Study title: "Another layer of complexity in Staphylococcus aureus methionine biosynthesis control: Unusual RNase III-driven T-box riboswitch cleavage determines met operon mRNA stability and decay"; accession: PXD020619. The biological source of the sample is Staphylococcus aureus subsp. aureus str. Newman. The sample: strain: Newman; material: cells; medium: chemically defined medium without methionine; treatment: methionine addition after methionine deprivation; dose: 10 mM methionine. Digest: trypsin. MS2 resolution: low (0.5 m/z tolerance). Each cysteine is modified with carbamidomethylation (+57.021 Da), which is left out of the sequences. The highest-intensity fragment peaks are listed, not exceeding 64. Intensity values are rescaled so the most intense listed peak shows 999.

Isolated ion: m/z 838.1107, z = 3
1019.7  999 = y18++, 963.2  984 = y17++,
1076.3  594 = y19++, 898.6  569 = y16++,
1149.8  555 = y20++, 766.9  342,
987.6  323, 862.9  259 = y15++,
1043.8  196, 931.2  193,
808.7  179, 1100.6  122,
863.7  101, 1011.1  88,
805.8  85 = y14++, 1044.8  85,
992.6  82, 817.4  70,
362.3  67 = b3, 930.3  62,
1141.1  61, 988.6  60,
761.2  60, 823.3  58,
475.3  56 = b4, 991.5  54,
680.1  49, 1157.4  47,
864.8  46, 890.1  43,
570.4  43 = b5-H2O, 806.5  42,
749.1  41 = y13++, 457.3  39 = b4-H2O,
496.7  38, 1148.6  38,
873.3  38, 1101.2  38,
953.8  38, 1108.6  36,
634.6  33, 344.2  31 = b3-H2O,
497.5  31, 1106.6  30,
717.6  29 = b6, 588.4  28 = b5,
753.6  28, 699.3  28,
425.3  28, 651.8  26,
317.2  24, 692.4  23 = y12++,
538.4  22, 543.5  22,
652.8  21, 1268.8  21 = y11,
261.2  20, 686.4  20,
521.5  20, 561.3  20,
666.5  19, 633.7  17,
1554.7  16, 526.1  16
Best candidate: TLFLLEANNLDFASTK(+8.01)EELEAK(+8.01) (confidence 0.99)
Molecular formula: C100[13C]12H178N22[15N]4O38 | Calculated mass: 2511.3079 Da | Mass error: +0.9 ppm | Intensity explained: 59% | From protein: Uncharacterized protein (NWMN_0115, A0A0H3K6D1) | Measured neutral mass: 2511.310 Da